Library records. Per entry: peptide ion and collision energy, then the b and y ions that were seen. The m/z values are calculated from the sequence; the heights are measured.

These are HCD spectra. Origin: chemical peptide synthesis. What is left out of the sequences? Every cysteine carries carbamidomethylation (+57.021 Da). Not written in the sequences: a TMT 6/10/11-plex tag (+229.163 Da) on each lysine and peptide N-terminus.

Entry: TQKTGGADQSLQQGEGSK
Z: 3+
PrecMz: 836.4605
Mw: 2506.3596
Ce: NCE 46
msms:
- [609.348, 100, "b8++"]
- [520.329, 52, "y3+"]
- [706.393, 39, "y5+"]
- [673.377, 35, "b9++"]
- [376.276, 32, "y1+"]
- [463.308, 21, "y2+"]
- [331.218, 18, "b1+"]
- [459.276, 18, "b2+"]
- [516.316, 15, "b6++"]
- [716.893, 15, "b10++"]
- [408.771, 9, "b3++"]
- [649.372, 9, "y4+"]
- [1217.689, 9, "b8+"]
- [551.835, 8, "b7++"]
- [834.452, 8, "y6+"]
- [487.805, 5, "b5++"]
- [962.510, 3, "y7+"]

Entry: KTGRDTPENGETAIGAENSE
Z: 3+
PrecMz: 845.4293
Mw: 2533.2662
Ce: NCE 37
msms:
- [908.484, 100, "b13++"]
- [872.965, 64, "b12++"]
- [822.441, 43, "b11++"]
- [993.536, 42, "b15++"]
- [965.026, 25, "b14++"]
- [235.092, 22, "y2+"]
- [1029.055, 19, "b16++"]
- [1093.576, 17, "b17++"]
- [508.816, 16, "b5++"]
- [672.388, 12, "b8++"]
- [729.409, 12, "b9++"]
- [148.060, 10, "y1+"]
- [757.920, 7, "b10++"]
- [1016.625, 7, "b5+"]
- [349.135, 6, "y3+"]
- [1150.598, 6, "b18++"]
- [559.340, 4, "b6++"]
- [587.428, 4, "b1+"]
- [478.178, 2, "y4+"]
- [451.303, 1, "b4++"]
- [719.321, 1, "y7+"]

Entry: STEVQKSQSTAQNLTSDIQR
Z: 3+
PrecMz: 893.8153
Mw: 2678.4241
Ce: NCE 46
msms:
- [416.262, 100, "y3+"]
- [547.292, 87, "b3+"]
- [175.119, 69, "y1+"]
- [646.361, 32, "b4+"]
- [317.202, 27, "b1+"]
- [774.419, 21, "b5+"]
- [717.404, 16, "b9++"]
- [418.250, 15, "b2+"]
- [566.342, 14, "b6++"]
- [673.888, 14, "b8++"]
- [719.368, 14, "y6+"]
- [303.178, 12, "y2+"]
- [803.446, 11, "b11++"]
- [924.497, 10, "b13++"]
- [609.858, 9, "b7++"]
- [767.927, 8, "b10++"]
- [832.452, 7, "y7+"]
- [1145.591, 7, "y10+"]
- [1246.639, 6, "y11+"]
- [531.289, 5, "y4+"]

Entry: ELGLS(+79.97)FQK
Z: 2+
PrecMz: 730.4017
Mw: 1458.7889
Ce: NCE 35
msms:
- [359.213, 100, "b1+"]
- [376.276, 90, "y1+"]
- [472.297, 52, "b2+"]
- [529.318, 42, "b3+"]
- [651.403, 41, "y3+"]
- [642.402, 33, "b4+"]
- [504.334, 22, "y2+"]

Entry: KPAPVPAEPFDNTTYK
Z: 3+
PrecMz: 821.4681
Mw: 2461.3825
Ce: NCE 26
msms:
- [624.889, 100, "b8++"]
- [476.323, 76, "b5++"]
- [607.816, 58, "y8++"]
- [1214.625, 43, "y8+"]
- [951.639, 42, "b5+"]
- [756.383, 37, "y11++"]
- [1248.772, 30, "b8+"]
- [560.368, 21, "b7++"]
- [640.387, 20, "y3+"]
- [804.464, 19, "b11++"]
- [855.477, 19, "y5+"]
- [587.428, 18, "b1+"]
- [539.339, 15, "y2+"]
- [1511.758, 15, "y11+"]
- [376.276, 13, "y1+"]
- [970.504, 13, "y6+"]
- [741.434, 12, "y4+"]
- [746.950, 10, "b10++"]
- [912.009, 10, "b13++"]
- [673.416, 9, "b9++"]
- [861.485, 9, "b12++"]
- [378.263, 8, "b3++"]
- [1117.573, 7, "y7+"]
- [755.518, 6, "b3+"]
- [1119.729, 5, "b7+"]
- [294.218, 4, "b1++"]
- [672.338, 4, "y9++"]
- [938.488, 4, "y15++"]
- [962.533, 4, "b14++"]
- [1343.668, 4, "y9+"]
- [426.789, 3, "b4++"]
- [1414.705, 3, "y10+"]
- [524.850, 2, "b6++"]
- [854.443, 2, "y13++"]
- [1044.064, 2, "b15++"]

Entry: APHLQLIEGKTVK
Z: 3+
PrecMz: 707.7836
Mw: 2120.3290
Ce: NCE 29
msms:
- [911.072, 100, "y12++"]
- [301.207, 94, "b1+"]
- [495.839, 47, "y5++"]
- [737.474, 30, "y9++"]
- [794.016, 29, "y10++"]
- [376.276, 23, "y1+"]
- [388.734, 20, "b5++"]
- [616.903, 20, "y7++"]
- [773.479, 20, "b10++"]
- [560.361, 18, "y6++"]
- [445.276, 17, "b6++"]
- [673.445, 16, "y8++"]
- [576.392, 15, "y3+"]
- [648.403, 12, "b4+"]
- [535.319, 10, "b3+"]
- [873.538, 9, "b12++"]
- [1119.714, 9, "y6+"]
- [501.819, 8, "b7++"]
- [824.003, 8, "b11++"]
- [862.545, 8, "y11++"]
- [1131.672, 8, "b8+"]
- [475.344, 7, "y2+"]
- [776.462, 7, "b5+"]
- [990.671, 7, "y5+"]
- [566.340, 6, "b8++"]
- [889.546, 6, "b6+"]
- [268.163, 3, "b3++"]
- [1002.630, 3, "b7+"]

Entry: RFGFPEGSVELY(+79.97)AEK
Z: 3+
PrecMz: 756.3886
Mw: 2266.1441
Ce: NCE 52
msms:
- [376.276, 100, "y1+"]
- [576.355, 40, "y3+"]
- [482.266, 30, "b6++"]
- [505.318, 30, "y2+"]
- [386.271, 28, "b1+"]
- [510.777, 28, "b7++"]
- [554.293, 17, "b8++"]
- [417.745, 16, "b5++"]
- [590.361, 13, "b3+"]
- [737.430, 13, "b4+"]
- [193.639, 11, "b1++"]
- [963.525, 11, "b6+"]
- [295.684, 9, "b3++"]
- [819.385, 8, "y4+"]
- [1020.546, 6, "b7+"]
- [1107.578, 5, "b8+"]
- [533.340, 4, "b2+"]

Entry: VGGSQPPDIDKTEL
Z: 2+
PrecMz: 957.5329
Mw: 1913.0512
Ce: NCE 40
msms:
- [658.372, 100, "b5+"]
- [530.314, 91, "b4+"]
- [329.239, 81, "b1+"]
- [719.450, 68, "y4+"]
- [443.282, 47, "b3+"]
- [386.260, 39, "b2+"]
- [1256.694, 27, "y9+"]
- [967.505, 26, "b8+"]
- [834.477, 23, "y5+"]
- [947.561, 23, "y6+"]
- [1159.641, 18, "y8+"]
- [1195.616, 10, "b10+"]
- [1062.588, 8, "y7+"]
- [755.425, 5, "b6+"]
- [827.464, 5, "b12++"]
- [628.850, 4, "y9++"]
- [776.940, 4, "b11++"]
- [1080.589, 3, "b9+"]

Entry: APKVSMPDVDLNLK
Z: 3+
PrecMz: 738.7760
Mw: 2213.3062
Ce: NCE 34
msms:
- [642.873, 100, "b8++"]
- [749.921, 100, "b10++"]
- [536.833, 81, "b6++"]
- [376.276, 56, "y1+"]
- [471.313, 56, "b5++"]
- [957.560, 50, "y13++"]
- [301.207, 44, "b1+"]
- [716.487, 44, "y4+"]
- [603.403, 38, "y3+"]
- [489.360, 31, "y2+"]
- [831.514, 25, "y5+"]
- [863.484, 25, "b12++"]
- [930.582, 25, "y6+"]
- [1142.662, 25, "y8+"]
- [427.797, 19, "b4++"]
- [806.463, 19, "b11++"]
- [692.407, 12, "b9++"]
- [378.263, 6, "b3++"]
- [571.835, 6, "y8++"]
- [920.026, 6, "b13++"]
- [941.618, 6, "b5+"]

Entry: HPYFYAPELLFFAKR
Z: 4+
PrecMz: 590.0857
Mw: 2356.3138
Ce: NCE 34
msms:
- [675.411, 100, "y9++"]
- [387.710, 34, "b4++"]
- [367.229, 32, "b1+"]
- [710.929, 28, "y10++"]
- [450.610, 22, "y9+++"]
- [792.461, 21, "y11++"]
- [314.176, 20, "b3++"]
- [469.242, 14, "b5++"]
- [562.363, 14, "y7++"]
- [627.345, 14, "b3+"]
- [865.995, 14, "y12++"]
- [774.414, 13, "b4+"]
- [626.884, 11, "y8++"]
- [505.821, 5, "y6++"]
- [504.761, 4, "b6++"]
- [937.477, 4, "b5+"]
- [175.119, 3, "y1+"]
- [449.279, 3, "y5++"]
- [1008.514, 3, "b6+"]
- [464.282, 2, "b2+"]
- [897.551, 2, "y5+"]
- [232.645, 1, "b2++"]
- [375.745, 1, "y4++"]
- [664.371, 1, "y14+++"]
- [750.482, 1, "y4+"]
- [947.527, 1, "y13++"]

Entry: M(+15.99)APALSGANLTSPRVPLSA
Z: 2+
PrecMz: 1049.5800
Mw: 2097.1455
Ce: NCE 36
msms:
- [377.206, 100, "b1+"]
- [1650.917, 70, "y17+"]
- [387.224, 55, "y4+"]
- [448.243, 49, "b2+"]
- [739.446, 49, "y7+"]
- [1369.743, 48, "y14+"]
- [826.478, 42, "y8+"]
- [1282.711, 35, "y13+"]
- [927.526, 23, "y9+"]
- [1721.954, 22, "y18+"]
- [1482.828, 17, "y15+"]
- [616.333, 15, "b4+"]
- [729.417, 15, "b5+"]
- [1040.610, 15, "y10+"]
- [1154.653, 15, "y11+"]
- [1553.865, 12, "y16+"]
- [806.938, 10, "b14++"]
- [1225.690, 10, "y12+"]
- [486.292, 8, "y5+"]
- [816.449, 7, "b6+"]
- [825.962, 7, "y17++"]
- [856.472, 6, "b15++"]
- [177.087, 5, "y2+"]
- [290.171, 5, "y3+"]
- [777.436, 5, "y16++"]
- [873.470, 5, "b7+"]
- [944.507, 5, "b8+"]
- [961.540, 4, "b17++"]
- [545.295, 3, "b3+"]
- [861.481, 3, "y18++"]